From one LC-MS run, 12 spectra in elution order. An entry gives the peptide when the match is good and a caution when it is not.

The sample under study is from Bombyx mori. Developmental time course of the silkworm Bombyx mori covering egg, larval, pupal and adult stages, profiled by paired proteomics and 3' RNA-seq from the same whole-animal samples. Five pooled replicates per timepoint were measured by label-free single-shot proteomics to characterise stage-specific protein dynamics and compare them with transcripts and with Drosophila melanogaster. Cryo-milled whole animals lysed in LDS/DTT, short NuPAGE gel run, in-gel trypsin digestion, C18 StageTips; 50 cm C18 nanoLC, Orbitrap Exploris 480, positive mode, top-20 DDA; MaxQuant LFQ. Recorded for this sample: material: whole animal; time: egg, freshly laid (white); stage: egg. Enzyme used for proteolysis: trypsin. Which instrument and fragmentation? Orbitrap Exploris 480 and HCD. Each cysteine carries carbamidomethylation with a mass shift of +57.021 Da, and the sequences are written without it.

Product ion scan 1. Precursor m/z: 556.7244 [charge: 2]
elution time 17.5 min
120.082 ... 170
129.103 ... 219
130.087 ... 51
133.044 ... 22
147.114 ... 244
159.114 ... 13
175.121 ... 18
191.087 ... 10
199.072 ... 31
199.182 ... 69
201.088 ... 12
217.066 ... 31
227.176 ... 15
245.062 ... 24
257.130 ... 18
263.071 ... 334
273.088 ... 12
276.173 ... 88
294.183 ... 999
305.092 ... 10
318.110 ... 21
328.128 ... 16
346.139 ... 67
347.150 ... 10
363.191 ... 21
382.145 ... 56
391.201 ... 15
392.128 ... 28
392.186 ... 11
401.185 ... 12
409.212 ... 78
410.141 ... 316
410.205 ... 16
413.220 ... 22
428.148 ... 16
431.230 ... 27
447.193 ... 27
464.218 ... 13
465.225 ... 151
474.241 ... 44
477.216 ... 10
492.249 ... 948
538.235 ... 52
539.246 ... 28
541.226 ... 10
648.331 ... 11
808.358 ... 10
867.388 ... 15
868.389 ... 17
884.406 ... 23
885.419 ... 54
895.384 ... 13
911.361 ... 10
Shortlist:
  CGSCGEVSEK, fairly high
Error: +6.1 ppm | Residues whose order the peaks leave open: C1-G2, G5-V7, S8-E9
Peak assignments:
129.103 → y1-H2O
130.087 → y1-NH3
133.044 → a1
147.114 → y1
305.092 → b3
363.191 → y3
648.331 → y6
808.358 → y7
895.384 → y8

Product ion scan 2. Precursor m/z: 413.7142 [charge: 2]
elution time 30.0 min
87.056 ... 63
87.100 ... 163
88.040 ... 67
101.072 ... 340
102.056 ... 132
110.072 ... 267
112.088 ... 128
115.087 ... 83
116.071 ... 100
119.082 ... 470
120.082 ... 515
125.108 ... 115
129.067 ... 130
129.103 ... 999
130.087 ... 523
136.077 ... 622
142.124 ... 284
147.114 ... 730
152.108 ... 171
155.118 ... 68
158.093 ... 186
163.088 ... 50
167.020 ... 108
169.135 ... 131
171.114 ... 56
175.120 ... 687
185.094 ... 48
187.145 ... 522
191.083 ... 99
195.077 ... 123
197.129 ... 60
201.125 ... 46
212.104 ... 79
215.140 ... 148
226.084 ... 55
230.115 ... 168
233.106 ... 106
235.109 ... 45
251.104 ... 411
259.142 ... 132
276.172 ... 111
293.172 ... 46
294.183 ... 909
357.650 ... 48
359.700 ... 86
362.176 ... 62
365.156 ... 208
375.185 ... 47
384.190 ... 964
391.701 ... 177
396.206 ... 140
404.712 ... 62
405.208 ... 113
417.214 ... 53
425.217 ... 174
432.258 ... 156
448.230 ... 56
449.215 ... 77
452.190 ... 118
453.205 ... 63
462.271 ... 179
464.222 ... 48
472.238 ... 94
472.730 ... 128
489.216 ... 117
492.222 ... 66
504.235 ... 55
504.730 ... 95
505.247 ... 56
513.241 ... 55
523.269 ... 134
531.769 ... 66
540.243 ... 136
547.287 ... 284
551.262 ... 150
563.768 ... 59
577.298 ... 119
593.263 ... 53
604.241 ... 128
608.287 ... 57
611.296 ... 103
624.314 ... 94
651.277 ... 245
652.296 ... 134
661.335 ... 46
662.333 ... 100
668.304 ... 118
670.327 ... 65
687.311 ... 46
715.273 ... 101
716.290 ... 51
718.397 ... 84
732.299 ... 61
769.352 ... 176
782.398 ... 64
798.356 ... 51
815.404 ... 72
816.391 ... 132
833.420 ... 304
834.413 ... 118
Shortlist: unidentified

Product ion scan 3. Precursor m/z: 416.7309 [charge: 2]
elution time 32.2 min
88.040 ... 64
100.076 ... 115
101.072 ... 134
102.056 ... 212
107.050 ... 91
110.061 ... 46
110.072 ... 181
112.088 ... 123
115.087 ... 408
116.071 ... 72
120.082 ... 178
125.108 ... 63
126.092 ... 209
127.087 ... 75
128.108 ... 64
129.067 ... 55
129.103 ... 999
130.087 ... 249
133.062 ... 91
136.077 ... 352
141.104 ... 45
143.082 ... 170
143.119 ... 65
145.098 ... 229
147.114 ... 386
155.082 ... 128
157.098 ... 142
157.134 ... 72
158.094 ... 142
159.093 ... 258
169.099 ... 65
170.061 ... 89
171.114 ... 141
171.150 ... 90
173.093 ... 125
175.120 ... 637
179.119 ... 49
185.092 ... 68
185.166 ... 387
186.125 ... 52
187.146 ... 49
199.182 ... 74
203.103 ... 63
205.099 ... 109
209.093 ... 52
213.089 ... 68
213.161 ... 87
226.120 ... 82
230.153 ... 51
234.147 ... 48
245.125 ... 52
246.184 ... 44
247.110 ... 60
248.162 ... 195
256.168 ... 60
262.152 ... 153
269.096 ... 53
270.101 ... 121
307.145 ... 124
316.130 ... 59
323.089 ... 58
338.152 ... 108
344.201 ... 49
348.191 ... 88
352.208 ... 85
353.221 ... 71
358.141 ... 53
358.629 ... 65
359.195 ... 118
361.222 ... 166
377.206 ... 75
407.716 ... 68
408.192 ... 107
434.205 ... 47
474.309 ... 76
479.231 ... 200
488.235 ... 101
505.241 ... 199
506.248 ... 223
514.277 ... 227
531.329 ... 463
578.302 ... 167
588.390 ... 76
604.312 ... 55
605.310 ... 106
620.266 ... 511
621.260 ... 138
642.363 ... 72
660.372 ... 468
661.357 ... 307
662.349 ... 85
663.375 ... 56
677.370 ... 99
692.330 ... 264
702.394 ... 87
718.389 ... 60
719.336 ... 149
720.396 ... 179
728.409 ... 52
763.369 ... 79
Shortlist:
  ATEGLVSR, fairly high
Error: +2.7 ppm | Residues whose order the peaks leave open: A1-T2
Peak assignments:
102.056 → E immonium
112.088 → R-NH3 immonium
145.098 → a2
155.082 → b2-H2O
158.094 → y1-NH3
173.093 → b2
175.120 → y1
245.125 → y2-NH3
262.152 → y2
361.222 → y3
474.309 → y4
531.329 → y5
642.363 → y6-H2O
660.372 → y6
Probable second peptide in the scan: AAWEETK, charge 2, m/z 417.71; its peaks: b2 143.082, y1 147.114, y2 248.162, y3 377.206, y4 506.248, y5 692.330, y6 763.369

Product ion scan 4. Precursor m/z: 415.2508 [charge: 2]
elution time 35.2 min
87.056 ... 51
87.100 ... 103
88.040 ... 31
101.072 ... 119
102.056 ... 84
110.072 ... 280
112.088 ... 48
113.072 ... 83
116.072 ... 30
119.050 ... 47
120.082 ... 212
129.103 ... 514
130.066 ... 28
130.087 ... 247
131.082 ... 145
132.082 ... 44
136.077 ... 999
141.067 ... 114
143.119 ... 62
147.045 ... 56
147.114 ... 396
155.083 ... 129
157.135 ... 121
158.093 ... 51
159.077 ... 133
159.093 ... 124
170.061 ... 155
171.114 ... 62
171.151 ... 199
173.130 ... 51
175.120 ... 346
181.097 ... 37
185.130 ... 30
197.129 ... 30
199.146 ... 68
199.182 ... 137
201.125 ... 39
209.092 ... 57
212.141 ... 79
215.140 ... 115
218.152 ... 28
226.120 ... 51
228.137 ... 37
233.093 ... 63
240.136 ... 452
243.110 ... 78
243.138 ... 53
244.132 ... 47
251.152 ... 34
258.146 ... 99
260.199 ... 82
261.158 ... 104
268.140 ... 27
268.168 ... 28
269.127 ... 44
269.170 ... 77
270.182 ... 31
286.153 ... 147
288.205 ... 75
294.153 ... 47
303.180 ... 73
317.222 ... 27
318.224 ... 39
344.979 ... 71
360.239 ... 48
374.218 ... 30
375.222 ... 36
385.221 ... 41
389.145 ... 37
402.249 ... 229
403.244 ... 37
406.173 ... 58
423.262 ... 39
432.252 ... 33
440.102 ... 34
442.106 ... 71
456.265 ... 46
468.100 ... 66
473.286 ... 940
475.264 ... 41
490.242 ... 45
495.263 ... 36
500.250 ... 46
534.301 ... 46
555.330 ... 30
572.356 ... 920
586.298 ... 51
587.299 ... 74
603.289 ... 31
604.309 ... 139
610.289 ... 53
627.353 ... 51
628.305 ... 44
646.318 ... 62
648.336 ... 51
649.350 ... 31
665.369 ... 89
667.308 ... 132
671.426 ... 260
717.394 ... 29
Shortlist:
  GTVVAVQR, fairly high
Error: +6.4 ppm | Residues whose order the peaks leave open: G1-T2
Peak assignments:
101.072 → Q immonium
112.088 → R-NH3 immonium
131.082 → a2
141.067 → b2-H2O
158.093 → y1-NH3
159.077 → b2
175.120 → y1
240.136 → b3-H2O
258.146 → b3
270.182 → int(VVA)
286.153 → y2-NH3
303.180 → y2
385.221 → y3-NH3
402.249 → y3
473.286 → y4
555.330 → y5-NH3
572.356 → y5
671.426 → y6

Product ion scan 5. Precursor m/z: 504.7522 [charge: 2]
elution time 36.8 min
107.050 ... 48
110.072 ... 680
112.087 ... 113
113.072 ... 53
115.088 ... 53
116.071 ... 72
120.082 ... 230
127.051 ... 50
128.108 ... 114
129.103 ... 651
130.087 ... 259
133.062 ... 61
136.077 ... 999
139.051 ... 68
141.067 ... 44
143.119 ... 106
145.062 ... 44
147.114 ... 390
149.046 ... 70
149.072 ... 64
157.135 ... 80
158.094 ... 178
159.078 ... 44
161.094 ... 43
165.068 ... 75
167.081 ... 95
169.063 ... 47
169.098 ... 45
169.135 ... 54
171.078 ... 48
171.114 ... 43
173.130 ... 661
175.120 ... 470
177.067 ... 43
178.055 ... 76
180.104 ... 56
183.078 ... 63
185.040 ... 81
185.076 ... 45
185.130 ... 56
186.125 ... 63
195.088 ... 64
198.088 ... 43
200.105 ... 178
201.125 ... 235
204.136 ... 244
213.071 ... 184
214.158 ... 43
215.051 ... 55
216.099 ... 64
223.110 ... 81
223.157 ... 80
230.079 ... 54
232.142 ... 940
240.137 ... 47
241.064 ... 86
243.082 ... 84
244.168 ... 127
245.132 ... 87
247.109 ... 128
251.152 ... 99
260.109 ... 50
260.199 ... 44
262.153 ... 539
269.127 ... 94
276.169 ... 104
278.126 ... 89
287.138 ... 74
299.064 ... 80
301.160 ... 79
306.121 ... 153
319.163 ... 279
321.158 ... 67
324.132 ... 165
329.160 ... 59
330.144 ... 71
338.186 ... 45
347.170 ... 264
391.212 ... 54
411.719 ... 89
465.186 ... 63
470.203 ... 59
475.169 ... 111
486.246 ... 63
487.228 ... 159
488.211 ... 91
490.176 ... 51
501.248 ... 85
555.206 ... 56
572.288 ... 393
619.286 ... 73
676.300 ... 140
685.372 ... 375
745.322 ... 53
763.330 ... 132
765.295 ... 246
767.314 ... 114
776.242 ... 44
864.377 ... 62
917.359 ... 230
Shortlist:
  EGHLAYYR, fairly high
Error: +7.3 ppm | Residues whose order the peaks leave open: E1-G2
Peak assignments:
110.072 → H immonium
112.087 → R-NH3 immonium
136.077 → Y immonium
158.094 → y1-NH3
159.078 → a2
169.063 → b2-H2O
175.120 → y1
306.121 → b3-H2O
321.158 → y2-NH3
324.132 → b3
338.186 → y2
411.719 → y6++
501.248 → y3
572.288 → y4
685.372 → y5

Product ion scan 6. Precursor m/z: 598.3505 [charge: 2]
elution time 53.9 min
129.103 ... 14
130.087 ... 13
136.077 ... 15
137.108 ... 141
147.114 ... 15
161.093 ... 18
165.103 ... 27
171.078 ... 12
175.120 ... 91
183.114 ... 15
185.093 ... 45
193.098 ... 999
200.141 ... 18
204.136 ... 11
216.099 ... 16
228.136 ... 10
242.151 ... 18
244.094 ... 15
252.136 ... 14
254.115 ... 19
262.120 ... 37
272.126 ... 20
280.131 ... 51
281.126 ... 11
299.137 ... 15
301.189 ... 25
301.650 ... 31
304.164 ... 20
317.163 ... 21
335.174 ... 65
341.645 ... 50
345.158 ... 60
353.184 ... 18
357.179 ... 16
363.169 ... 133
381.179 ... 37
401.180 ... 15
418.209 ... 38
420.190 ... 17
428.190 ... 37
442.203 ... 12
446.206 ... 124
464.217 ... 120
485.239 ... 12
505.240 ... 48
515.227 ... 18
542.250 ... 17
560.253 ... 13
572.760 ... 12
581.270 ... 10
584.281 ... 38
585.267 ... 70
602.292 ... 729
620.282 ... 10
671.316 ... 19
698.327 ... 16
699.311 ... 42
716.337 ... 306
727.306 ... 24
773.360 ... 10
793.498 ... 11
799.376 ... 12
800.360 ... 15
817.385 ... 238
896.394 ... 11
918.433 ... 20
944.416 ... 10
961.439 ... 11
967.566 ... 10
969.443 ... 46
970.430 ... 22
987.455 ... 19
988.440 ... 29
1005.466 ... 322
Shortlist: unidentified

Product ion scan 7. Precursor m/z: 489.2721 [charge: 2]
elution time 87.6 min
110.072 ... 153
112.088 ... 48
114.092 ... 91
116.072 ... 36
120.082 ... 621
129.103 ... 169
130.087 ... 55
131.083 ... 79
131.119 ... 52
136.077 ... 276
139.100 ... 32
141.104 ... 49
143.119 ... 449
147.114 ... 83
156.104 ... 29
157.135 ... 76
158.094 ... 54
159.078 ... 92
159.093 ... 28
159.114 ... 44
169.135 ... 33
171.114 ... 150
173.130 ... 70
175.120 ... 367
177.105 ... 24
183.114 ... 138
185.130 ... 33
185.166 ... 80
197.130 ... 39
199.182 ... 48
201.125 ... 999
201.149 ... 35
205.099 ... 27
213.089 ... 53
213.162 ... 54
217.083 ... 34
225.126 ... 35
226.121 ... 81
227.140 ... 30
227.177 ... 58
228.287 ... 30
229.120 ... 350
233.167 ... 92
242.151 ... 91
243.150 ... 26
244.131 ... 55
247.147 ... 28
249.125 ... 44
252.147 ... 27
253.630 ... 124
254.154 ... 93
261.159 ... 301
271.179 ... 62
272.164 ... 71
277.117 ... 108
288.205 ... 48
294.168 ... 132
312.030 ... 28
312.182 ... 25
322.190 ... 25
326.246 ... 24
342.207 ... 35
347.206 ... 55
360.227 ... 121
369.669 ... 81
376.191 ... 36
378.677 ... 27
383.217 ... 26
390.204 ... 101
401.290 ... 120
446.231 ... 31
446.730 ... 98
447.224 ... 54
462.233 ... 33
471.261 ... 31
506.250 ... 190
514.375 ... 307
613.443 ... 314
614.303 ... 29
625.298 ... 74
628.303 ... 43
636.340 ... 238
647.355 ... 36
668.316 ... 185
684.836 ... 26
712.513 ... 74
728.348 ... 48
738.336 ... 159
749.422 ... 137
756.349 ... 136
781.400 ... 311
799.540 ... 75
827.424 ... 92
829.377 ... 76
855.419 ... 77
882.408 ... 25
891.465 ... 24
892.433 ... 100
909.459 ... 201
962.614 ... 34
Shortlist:
  DLLFEVNK, low
Peak assignments:
120.082 → F immonium
129.103 → y1-H2O
130.087 → y1-NH3
147.114 → y1
201.125 → a2
229.120 → b2
244.131 → y2-NH3
261.159 → y2
342.207 → b3
360.227 → y3
376.191 → int(FEV)
390.204 → int(LFE)
471.261 → b4-H2O
636.340 → y5
749.422 → y6
Probable second peptide in the scan: RHPDYSVVLLLR, charge 3, m/z 489.96; its peaks: y1 175.120, y2 288.205, b2 294.168, y3 401.290, b4 506.250, y4 514.375, y5 613.443, y6 712.513, b6 756.349, b7 855.419, y8 962.614

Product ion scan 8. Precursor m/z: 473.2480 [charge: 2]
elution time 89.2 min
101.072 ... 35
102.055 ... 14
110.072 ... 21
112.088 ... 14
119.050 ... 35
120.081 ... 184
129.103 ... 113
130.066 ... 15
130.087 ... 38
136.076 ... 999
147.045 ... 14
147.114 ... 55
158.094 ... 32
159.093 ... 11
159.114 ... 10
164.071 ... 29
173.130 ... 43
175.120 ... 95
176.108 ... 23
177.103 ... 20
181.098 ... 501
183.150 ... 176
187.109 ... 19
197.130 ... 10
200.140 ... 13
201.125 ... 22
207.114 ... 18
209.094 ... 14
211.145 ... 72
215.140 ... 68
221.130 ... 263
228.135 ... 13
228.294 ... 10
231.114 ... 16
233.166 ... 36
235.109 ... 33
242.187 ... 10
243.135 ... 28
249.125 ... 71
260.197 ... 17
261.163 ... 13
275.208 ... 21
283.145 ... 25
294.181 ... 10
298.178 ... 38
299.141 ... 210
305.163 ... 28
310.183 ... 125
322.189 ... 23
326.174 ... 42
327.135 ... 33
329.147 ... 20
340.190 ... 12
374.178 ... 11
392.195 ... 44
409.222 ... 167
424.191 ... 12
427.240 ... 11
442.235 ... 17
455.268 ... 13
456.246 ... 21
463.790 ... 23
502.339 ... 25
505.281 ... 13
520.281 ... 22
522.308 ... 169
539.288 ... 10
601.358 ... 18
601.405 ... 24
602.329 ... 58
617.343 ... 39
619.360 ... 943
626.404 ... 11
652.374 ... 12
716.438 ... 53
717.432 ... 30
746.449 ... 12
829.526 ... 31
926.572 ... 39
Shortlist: no confident match

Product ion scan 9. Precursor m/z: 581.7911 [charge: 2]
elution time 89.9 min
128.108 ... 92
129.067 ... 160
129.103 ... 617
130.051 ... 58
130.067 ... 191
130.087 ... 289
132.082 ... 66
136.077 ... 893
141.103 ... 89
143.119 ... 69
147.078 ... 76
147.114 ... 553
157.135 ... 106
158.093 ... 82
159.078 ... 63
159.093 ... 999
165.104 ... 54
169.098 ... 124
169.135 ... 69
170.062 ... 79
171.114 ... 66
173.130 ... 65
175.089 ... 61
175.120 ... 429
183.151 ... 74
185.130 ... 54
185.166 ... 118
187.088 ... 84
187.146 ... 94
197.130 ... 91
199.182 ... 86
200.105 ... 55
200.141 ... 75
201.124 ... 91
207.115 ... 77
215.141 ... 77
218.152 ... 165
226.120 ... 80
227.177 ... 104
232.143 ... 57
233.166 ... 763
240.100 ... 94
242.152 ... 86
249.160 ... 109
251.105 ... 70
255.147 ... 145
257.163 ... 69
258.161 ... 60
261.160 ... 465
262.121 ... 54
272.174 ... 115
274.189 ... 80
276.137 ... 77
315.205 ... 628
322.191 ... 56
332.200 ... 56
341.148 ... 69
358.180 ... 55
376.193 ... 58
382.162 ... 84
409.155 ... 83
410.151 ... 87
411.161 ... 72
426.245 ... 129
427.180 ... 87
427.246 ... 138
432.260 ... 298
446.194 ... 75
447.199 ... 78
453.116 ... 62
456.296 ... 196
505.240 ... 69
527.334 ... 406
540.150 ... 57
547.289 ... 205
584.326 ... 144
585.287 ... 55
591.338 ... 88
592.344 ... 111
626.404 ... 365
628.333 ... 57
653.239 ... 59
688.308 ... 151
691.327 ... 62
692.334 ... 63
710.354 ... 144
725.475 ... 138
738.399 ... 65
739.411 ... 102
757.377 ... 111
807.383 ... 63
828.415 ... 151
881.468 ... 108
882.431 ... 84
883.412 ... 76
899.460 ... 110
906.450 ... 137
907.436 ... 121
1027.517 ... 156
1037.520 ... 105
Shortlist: not identified

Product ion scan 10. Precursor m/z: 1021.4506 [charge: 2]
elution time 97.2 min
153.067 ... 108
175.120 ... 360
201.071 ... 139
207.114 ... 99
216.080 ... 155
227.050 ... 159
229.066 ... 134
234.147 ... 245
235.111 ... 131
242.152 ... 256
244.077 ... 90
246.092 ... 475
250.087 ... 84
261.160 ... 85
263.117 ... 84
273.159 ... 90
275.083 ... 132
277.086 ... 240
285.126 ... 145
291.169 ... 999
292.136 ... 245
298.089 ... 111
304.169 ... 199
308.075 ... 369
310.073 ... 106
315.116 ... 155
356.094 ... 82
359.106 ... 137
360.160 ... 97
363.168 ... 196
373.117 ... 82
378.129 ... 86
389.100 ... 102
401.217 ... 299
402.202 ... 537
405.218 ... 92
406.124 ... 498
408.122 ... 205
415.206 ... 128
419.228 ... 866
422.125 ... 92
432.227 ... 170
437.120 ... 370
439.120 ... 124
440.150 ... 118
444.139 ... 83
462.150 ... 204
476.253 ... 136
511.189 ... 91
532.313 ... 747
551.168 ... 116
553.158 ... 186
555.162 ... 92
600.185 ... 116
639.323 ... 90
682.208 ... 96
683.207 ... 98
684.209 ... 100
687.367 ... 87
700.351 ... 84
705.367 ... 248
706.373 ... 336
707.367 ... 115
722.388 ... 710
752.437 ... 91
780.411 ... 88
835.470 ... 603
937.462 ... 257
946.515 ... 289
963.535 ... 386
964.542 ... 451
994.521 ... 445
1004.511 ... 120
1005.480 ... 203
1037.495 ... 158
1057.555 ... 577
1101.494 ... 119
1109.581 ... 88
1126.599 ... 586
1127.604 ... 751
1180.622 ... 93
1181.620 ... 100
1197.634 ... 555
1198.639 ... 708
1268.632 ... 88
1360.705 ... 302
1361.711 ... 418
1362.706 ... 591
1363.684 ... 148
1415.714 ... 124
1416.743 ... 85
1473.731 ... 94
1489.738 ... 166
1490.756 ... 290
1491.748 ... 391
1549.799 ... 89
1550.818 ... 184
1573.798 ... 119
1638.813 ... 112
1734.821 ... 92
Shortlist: none found

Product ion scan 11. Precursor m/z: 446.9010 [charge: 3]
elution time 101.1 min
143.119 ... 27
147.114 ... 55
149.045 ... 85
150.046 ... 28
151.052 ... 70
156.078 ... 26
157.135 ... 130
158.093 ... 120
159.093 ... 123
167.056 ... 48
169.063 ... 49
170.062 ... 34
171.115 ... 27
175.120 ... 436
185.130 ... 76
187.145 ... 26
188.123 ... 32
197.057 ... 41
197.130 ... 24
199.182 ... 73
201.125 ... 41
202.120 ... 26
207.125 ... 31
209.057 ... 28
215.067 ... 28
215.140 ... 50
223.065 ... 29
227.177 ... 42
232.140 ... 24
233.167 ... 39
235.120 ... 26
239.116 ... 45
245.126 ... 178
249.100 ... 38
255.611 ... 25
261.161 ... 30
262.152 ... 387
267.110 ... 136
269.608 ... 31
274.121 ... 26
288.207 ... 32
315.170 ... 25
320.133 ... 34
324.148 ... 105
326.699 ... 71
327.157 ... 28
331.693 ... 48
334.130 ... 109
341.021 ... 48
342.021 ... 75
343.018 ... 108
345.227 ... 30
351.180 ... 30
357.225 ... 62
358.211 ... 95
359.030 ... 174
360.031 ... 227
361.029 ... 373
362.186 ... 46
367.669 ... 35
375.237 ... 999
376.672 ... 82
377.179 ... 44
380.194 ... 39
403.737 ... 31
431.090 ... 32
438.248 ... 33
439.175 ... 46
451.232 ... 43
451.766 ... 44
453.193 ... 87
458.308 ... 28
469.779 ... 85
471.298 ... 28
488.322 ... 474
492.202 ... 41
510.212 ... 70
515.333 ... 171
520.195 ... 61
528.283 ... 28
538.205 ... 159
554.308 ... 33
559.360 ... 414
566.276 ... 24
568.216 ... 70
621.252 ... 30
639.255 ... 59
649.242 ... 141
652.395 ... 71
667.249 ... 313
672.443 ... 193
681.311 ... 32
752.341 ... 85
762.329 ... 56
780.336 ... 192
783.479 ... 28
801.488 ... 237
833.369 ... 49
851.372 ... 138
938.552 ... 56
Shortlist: none found

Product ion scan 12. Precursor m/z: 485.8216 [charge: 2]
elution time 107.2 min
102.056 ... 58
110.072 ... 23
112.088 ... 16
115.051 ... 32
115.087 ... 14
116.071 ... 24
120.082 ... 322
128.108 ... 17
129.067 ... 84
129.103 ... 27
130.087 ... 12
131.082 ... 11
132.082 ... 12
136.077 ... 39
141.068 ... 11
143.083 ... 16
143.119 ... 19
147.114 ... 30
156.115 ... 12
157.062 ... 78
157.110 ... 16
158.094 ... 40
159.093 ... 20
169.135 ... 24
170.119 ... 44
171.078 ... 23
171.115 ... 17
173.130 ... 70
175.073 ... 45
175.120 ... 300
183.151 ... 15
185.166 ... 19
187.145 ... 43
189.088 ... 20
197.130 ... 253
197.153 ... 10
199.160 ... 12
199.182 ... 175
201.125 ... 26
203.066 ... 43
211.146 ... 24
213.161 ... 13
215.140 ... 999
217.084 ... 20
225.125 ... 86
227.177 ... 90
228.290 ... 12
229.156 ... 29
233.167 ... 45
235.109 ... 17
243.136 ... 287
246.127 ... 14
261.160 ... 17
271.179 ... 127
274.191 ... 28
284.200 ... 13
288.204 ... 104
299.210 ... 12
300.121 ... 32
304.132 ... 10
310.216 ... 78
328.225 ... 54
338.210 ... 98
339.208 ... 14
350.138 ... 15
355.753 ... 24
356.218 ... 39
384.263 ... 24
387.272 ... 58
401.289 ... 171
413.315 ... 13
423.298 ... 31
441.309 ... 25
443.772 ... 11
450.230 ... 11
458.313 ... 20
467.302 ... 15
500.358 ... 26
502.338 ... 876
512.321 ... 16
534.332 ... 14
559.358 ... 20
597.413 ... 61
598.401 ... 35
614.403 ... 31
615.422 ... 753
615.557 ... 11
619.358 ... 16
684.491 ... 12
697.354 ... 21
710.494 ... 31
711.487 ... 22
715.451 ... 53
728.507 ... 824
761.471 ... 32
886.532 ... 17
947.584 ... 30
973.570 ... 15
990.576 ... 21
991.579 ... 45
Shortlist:
  EILLTILR, fairly high
Error: +6.6 ppm | Residues whose order the peaks leave open: E1-I2
Peak assignments:
102.056 → a1
112.088 → R-NH3 immonium
157.110 → y1-H2O
158.094 → y1-NH3
175.120 → y1
199.182 → int(IL-CO)
215.140 → a2
225.125 → b2-H2O
227.177 → int(IL)
243.136 → b2
271.179 → y2-NH3
288.204 → y2
299.210 → y5-H2O++
328.225 → a3
338.210 → b3-H2O
355.753 → y6-H2O++
356.218 → b3
384.263 → y3-NH3
401.289 → y3
441.309 → int(ILLT)
502.338 → y4
597.413 → y5-H2O
598.401 → y5-NH3
615.422 → y5
710.494 → y6-H2O
711.487 → y6-NH3
728.507 → y6